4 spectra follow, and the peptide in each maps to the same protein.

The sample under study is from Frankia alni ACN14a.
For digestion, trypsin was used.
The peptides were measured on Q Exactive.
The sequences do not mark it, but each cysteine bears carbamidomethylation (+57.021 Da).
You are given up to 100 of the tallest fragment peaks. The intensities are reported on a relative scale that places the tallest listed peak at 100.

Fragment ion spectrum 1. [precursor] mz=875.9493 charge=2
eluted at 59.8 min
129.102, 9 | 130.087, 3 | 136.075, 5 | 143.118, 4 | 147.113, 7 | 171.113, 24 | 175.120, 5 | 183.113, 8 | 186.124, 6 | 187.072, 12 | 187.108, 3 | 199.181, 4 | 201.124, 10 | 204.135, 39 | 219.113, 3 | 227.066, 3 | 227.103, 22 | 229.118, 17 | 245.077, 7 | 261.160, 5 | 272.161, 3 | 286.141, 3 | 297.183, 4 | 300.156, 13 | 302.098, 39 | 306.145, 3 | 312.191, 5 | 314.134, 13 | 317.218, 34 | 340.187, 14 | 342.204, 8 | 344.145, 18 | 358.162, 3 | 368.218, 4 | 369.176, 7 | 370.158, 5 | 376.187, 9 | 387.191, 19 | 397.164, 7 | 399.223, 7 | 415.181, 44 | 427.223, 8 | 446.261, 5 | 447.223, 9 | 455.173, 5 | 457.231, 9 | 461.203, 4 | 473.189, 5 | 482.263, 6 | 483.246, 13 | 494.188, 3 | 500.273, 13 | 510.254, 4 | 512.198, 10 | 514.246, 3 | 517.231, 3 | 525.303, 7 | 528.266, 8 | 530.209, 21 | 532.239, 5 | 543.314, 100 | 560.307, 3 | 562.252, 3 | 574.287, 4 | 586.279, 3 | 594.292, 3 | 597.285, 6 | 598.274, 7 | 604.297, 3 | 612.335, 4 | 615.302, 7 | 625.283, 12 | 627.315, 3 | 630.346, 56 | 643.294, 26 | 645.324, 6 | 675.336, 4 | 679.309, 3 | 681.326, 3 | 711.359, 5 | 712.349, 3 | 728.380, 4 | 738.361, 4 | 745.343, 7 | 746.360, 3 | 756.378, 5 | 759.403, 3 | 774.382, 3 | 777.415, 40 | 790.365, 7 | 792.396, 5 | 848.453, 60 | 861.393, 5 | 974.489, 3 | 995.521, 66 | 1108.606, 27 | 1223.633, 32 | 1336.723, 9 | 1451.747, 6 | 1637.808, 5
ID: IGEDLDLFAFSPEIGK [very strong]
Peaks accounted for: 129.102 = y1-18; 130.087 = y1-17; 143.118 = a2; 147.113 = y1; 171.113 = b2; 186.124 = y2-18; 187.072 = GE internal; 187.108 = y2-17; 201.124 = DL-28 internal; 204.135 = y2; 219.113 = FA internal; 227.066 = ED-18 internal; 227.103 = PE internal; 229.118 = DL internal; 245.077 = ED internal; 261.160 = LF internal; 272.161 = a3; 300.156 = b3; 302.098 = GED internal; 306.145 = AFS internal; 314.134 = SPE internal; 317.218 = y3; 340.187 = PEI internal; 342.204 = LDL internal; 344.145 = DLD internal; 358.162 = EDL internal; 376.187 = DLF internal; 387.191 = a4; 415.181 = b4; 427.223 = SPEI internal; 446.261 = y4; 447.223 = DLFA internal; 457.231 = DLDL internal; 461.203 = FSPE internal; 473.189 = EDLD internal; 500.273 = a5; 510.254 = b5-18; 525.303 = y5-18; 528.266 = b5; 543.314 = y5; 612.335 = y6-18; 615.302 = a6; 625.283 = b6-18; 630.346 = y6; 643.294 = b6; 728.380 = a7; 738.361 = b7-18; 756.378 = b7; 759.403 = y7-18; 777.415 = y7; 848.453 = y8; 974.489 = b9; 995.521 = y9; 1108.606 = y10; 1223.633 = y11; 1336.723 = y12; 1451.747 = y13; 1637.808 = y15

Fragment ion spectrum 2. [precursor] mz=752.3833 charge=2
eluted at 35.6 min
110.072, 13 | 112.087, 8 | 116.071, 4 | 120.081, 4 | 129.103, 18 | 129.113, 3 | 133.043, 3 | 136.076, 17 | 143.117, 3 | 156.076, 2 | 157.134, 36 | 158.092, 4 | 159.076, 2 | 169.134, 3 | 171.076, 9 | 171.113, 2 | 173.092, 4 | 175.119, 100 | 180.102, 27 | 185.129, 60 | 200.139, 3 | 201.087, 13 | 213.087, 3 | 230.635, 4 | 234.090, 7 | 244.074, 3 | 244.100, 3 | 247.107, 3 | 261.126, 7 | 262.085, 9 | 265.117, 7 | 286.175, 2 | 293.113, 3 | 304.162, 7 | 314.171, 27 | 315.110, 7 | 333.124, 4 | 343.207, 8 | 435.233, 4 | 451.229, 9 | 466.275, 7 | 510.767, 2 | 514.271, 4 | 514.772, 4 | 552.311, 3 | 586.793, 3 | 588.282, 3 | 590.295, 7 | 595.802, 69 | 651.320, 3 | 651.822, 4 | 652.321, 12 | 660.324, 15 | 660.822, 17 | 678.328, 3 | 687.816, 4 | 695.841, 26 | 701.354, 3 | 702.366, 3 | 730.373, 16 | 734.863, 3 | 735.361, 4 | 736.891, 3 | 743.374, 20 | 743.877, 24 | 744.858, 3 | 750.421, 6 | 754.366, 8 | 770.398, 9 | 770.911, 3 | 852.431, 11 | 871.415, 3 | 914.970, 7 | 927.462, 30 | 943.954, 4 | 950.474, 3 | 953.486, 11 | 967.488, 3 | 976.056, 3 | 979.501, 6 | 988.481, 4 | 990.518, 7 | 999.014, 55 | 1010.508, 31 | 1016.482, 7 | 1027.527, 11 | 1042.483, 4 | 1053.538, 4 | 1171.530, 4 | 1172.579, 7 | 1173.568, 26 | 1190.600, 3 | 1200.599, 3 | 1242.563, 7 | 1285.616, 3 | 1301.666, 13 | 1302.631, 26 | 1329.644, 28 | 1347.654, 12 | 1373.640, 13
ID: IAEYGTVYRFER [very strong]
Peaks accounted for: 112.087 = imm(R-17); 120.081 = imm(F); 129.113 = imm(R); 136.076 = imm(Y); 157.134 = a2; 158.092 = y1-17; 159.076 = GT internal; 173.092 = AE-28 internal; 175.119 = y1; 185.129 = b2; 201.087 = AE internal; 265.117 = EY-28 internal; 286.175 = a3; 293.113 = EY internal; 304.162 = y2; 314.171 = b3; 435.233 = y6^2+; 451.229 = y3; 514.271 = y8^2+; 514.772 = y8^2+ M+1; 586.793 = y9-18^2+; 595.802 = y9^2+; 651.320 = y10-18^2+; 651.822 = y10-18^2+ M+1; 660.324 = y10^2+; 660.822 = y10^2+ M+1; 695.841 = y11^2+; 743.374 = precursor-18^2+; 743.877 = precursor-17^2+; 770.398 = y5; 852.431 = y6-17; 953.486 = y7-17; 1010.508 = y8-17; 1027.527 = y8; 1053.538 = b9; 1172.579 = y9-18; 1173.568 = y9-17; 1190.600 = y9; 1200.599 = b10; 1329.644 = b11; 1373.640 = y11-17
Further peaks fit a co-eluting peptide: CTAEDPELYSYR/2 at m/z 752.32, with 262.085 = b2; 333.124 = b3; 588.282 = y4; 927.462 = y7; 1042.483 = y8; 1171.530 = y9; 1242.563 = y10

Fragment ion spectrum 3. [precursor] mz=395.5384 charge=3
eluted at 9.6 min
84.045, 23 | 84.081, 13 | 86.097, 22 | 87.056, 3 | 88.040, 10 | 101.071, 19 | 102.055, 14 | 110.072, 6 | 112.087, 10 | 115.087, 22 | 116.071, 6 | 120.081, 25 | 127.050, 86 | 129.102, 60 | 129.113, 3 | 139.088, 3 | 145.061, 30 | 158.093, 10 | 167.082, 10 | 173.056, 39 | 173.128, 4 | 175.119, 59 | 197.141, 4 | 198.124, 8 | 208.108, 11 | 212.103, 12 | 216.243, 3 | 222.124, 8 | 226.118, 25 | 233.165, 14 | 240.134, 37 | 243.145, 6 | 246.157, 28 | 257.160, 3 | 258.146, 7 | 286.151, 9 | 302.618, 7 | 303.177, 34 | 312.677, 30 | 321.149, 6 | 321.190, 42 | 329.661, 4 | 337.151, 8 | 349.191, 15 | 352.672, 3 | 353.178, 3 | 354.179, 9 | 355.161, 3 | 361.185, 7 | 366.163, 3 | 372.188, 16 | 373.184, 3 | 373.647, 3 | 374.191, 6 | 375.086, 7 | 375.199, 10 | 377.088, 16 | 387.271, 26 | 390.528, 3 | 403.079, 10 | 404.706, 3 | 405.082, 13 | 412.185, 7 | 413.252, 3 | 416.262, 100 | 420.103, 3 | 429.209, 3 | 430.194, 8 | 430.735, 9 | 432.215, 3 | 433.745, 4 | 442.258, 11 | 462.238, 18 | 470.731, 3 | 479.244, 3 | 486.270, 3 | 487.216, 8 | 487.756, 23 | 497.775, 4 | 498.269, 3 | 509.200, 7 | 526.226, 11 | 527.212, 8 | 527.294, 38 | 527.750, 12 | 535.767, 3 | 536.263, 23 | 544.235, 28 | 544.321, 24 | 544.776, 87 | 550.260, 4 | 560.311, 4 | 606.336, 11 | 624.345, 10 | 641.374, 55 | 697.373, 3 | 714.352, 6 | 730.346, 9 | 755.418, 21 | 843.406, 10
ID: GDEKNPQLQR [very strong]
Peaks accounted for: 84.045 = imm(E-18); 84.081 = imm(K-17); 86.097 = imm(L/I); 87.056 = imm(N); 88.040 = imm(D); 101.071 = imm(Q); 102.055 = imm(E); 112.087 = imm(R-17); 129.113 = imm(R); 145.061 = a2; 158.093 = y1-17; 173.056 = b2; 175.119 = y1; 198.124 = PQ-28 internal; 212.103 = NP internal; 226.118 = PQ internal; 240.134 = EK-18 internal; 243.145 = KN internal; 258.146 = EK internal; 286.151 = y2-17; 303.177 = y2; 312.677 = y5-17^2+; 321.149 = b6^2+; 321.190 = y5^2+; 354.179 = EKN-18 internal; 372.188 = EKN internal; 412.185 = b4-18; 416.262 = y3; 430.194 = b4; 433.745 = y7-17^2+; 442.258 = y7^2+; 487.216 = DEKN internal; 497.775 = y8-18^2+; 498.269 = y8-17^2+; 526.226 = b5-18; 527.212 = b5-17; 527.294 = y4-17; 544.235 = b5; 544.321 = y4; 624.345 = y5-17; 641.374 = y5; 755.418 = y6

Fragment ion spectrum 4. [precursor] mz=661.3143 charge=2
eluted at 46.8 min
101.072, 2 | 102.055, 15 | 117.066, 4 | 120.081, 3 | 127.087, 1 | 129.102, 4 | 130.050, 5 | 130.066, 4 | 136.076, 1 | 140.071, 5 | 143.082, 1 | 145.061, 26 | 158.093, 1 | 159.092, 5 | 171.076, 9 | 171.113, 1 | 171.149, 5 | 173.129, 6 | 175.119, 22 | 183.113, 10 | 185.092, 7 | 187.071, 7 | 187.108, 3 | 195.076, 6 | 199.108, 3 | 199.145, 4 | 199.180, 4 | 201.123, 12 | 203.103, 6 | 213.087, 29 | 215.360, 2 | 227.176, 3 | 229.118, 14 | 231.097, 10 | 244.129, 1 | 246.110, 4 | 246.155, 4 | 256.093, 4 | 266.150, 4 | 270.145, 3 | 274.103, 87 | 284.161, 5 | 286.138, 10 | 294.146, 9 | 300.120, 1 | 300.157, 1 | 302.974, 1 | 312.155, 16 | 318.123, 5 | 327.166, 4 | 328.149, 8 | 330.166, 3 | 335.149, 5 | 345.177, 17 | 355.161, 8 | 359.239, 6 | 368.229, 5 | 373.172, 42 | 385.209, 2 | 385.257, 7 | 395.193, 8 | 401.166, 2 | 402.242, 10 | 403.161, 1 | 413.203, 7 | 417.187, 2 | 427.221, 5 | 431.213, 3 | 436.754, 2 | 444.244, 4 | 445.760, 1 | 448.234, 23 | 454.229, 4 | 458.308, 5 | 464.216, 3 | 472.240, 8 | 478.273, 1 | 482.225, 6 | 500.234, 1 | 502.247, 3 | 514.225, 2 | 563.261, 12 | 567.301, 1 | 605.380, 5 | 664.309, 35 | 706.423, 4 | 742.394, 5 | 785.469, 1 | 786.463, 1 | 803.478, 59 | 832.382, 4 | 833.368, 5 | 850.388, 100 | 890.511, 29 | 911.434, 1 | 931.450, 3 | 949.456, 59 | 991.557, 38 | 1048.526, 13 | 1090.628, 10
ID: SGEVVWTDLCR [very strong]
Peaks accounted for: 102.055 = imm(E); 117.066 = a2; 145.061 = b2; 158.093 = y1-17; 159.092 = imm(W); 171.149 = VV-28 internal; 175.119 = y1; 187.071 = GE internal; 199.145 = VV internal; 201.123 = EV-28 internal; 229.118 = EV internal; 246.110 = a3; 256.093 = b3-18; 274.103 = b3; 286.138 = GEV internal; 312.155 = TDL-18 internal; 318.123 = y2-17; 330.166 = TDL internal; 335.149 = y2; 345.177 = a4; 355.161 = b4-18; 373.172 = b4; 385.209 = GEVV internal; 403.161 = WTD internal; 417.187 = y6-17^2+; 444.244 = a5; 448.234 = y3; 454.229 = b5-18; 472.240 = b5; 563.261 = y4; 664.309 = y5; 832.382 = y6-18; 833.368 = y6-17; 850.388 = y6; 931.450 = y7-18; 949.456 = y7; 1048.526 = y8

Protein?
Threonine--tRNA ligase (thrS, Q0RTX6).

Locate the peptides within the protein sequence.
SGEVVWTDLCR (192-202), GDEKNPQLQR (227-236), IGEDLDLFAFSPEIGK (266-281), IAEYGTVYRFER (376-387).

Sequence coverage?
49 out of 682 residues (7%).